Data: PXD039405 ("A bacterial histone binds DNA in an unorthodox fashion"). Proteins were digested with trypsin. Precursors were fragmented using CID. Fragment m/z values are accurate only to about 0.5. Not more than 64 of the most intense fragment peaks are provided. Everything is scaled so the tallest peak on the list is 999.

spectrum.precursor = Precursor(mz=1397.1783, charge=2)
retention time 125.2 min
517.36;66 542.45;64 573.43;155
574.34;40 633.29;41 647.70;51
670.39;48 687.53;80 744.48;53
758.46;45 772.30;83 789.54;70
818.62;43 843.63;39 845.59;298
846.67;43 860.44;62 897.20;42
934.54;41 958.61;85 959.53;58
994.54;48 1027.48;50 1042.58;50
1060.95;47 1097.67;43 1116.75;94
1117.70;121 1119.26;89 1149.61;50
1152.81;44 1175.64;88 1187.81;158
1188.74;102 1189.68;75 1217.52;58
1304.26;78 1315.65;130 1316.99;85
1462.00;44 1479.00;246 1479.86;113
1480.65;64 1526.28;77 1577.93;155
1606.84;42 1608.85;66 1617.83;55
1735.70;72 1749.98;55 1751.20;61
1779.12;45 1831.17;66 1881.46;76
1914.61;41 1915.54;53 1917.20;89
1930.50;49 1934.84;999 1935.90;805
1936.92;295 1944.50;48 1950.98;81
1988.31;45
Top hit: AELMNMVAPSGDVYQAGTLSANPIGMR [0.99]
PTMs: none; Matched intensity: 34%; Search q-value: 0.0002; Taxon: Bdellovibrio bacteriovorus; Precursor neutral mass: 2792.342 Da
Identified fragments: y5+ = 573.43; y6+ = 687.53; y7+ = 758.46; y8+ = 845.59; y9+ = 958.61; y11+ = 1116.75; y12+ = 1187.81; y14+ = 1479.00; y15+ = 1577.93; y17+ = 1749.98; b7+ = 789.54; b8+ = 860.44; b13+ = 1315.65; b15+ = 1606.84; y6-NH3+ = 670.39; b5-NH3+ = 542.45; b8-NH3+ = 843.63; b10-NH3+ = 1027.48; y5+ iso1 = 574.34; y8+ iso1 = 846.67; y9+ iso1 = 959.53; y12+ iso1 = 1188.74; y14+ iso1 = 1479.86